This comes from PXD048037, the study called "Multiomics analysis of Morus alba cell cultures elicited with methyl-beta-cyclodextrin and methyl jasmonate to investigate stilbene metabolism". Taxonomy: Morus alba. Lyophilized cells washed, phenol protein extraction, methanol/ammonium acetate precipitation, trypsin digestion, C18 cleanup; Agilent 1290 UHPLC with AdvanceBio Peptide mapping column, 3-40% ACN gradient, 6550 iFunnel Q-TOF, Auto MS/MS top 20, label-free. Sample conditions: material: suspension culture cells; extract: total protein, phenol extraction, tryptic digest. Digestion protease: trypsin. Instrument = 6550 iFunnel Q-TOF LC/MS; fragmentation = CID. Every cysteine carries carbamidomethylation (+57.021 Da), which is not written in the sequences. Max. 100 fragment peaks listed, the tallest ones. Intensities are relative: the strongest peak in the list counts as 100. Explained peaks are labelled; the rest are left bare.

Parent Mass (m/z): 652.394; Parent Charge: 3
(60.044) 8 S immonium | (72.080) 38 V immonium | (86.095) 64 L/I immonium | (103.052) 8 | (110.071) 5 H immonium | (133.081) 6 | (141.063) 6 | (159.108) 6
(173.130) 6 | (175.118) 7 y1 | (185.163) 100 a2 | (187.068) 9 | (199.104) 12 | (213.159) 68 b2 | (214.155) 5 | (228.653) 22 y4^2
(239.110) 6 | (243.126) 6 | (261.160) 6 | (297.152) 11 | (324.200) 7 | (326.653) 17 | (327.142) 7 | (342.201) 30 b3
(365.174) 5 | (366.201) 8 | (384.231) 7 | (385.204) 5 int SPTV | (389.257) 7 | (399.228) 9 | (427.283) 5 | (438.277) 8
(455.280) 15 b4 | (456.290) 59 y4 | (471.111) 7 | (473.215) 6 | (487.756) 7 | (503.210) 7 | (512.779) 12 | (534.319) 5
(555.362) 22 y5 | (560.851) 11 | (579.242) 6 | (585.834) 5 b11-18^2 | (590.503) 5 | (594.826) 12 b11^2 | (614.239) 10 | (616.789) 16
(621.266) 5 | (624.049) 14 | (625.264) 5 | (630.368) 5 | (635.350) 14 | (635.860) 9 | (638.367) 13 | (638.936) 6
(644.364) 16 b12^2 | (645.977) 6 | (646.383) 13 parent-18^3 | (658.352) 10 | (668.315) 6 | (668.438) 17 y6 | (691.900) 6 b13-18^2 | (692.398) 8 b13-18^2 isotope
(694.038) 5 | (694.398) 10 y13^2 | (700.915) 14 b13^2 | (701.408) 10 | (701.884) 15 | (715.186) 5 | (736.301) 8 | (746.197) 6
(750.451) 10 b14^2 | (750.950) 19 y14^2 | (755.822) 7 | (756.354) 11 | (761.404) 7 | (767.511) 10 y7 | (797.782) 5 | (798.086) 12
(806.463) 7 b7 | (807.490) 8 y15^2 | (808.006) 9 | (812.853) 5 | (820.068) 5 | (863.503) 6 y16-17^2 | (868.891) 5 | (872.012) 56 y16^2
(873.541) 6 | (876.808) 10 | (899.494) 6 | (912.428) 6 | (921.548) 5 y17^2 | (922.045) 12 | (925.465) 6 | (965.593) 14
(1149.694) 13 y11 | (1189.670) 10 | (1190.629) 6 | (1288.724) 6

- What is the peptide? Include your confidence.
  LVELLTHPSPTVLVPALR
Confidence: 99%

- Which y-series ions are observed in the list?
  y1, y4, y5, y6, y7, y11, y13, y14, y15, y16 and y17.

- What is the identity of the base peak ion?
  The peak at m/z 185.163 is a2: the first 2 residues (LV), charge 1+, minus CO.

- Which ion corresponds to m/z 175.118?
  m/z: 175.118 | Ion: y1 | Description: the last residue (R), charge 1+